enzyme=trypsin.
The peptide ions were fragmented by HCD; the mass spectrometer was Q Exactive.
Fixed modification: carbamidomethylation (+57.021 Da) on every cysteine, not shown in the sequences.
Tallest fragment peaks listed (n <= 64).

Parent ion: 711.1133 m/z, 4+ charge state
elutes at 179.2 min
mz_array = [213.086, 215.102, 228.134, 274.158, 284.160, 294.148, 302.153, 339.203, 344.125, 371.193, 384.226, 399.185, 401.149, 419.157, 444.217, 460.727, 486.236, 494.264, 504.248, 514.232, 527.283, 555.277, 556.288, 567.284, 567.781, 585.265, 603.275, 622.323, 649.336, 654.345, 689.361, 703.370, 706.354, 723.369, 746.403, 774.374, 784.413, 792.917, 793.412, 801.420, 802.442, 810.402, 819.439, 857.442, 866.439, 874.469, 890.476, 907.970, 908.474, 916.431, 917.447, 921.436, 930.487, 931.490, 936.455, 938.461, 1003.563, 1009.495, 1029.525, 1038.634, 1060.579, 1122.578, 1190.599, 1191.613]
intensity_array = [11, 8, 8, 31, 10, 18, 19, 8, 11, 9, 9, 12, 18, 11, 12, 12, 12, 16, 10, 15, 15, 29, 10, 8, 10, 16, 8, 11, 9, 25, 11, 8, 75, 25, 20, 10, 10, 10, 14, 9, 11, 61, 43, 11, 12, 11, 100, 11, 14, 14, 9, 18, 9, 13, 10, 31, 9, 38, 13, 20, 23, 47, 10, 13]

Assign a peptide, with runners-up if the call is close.
SPVDGVVFDLKPTATGFTAQSTQTVM(ox)K
Reliability: 99%
Other contenders: none close

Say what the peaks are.
ion	m/z
internal-VD	215.10
b3	284.16
y2	294.15
a4	371.19
b4	399.19
y8-H2O^2	460.73
y4	494.26
a6	527.28
b6	555.28
y5	622.32
b7	654.35
y6	723.37
y7-CH4SO	746.40
b16^2	792.92
b16^2 M+1	793.41
b8	801.42
y7	810.40
b17-H2O^2	857.44
b18-H2O^2	907.97
b18-H2O^2 M+1	908.47
y8-NH3	921.44
y8	938.46
y9	1009.50
b10	1029.53

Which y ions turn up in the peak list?
y2, y4, y5, y6, y7, y8 and y9.

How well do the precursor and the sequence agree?
The calculated m/z equals 711.1139; accordingly, the error equals -0.9 ppm.

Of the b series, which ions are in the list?
b3, b4, b6, b7, b8, b10 and b16.